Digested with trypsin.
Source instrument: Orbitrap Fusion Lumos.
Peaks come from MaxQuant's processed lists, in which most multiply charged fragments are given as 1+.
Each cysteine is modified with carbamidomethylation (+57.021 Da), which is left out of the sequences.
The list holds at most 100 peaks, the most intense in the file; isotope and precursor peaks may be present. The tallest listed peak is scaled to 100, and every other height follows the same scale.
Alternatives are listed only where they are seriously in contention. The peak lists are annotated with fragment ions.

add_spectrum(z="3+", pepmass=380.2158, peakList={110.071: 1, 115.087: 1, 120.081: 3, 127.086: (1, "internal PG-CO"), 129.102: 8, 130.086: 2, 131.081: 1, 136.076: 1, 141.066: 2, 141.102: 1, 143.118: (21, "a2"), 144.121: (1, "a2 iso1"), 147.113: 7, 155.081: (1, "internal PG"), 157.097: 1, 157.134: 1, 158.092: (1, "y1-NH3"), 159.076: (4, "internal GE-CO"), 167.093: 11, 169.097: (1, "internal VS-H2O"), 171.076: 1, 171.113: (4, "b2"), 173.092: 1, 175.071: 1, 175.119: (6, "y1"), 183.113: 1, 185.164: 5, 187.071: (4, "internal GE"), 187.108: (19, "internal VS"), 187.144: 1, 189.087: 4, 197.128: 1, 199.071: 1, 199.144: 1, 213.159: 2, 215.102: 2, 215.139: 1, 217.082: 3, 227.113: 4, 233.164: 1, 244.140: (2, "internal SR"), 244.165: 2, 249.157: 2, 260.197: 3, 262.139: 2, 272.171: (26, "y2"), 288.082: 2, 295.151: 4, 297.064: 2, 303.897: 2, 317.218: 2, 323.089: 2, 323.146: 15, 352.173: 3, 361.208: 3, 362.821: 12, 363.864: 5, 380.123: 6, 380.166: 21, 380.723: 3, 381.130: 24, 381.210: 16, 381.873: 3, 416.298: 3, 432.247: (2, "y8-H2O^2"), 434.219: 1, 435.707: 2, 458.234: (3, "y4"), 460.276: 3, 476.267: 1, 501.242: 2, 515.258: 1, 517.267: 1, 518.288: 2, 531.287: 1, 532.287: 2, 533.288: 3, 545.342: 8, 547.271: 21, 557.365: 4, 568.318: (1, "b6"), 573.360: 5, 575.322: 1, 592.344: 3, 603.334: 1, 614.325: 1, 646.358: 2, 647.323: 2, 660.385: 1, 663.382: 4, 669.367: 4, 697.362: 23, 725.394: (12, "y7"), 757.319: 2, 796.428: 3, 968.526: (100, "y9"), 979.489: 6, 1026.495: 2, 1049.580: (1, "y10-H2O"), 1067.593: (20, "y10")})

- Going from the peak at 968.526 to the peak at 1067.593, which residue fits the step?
  Spacing 99.067 -> valine (V), residue mass 99.068.

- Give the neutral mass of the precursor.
  1137.626 Da, where the mass equals 3 times (m/z − 1.00728).

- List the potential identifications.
  AVSRPGLGEPR
Estimated confidence: 0.99

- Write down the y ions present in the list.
  y1, y2, y4, y7, y9 and y10.

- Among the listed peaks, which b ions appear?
  b2 and b6.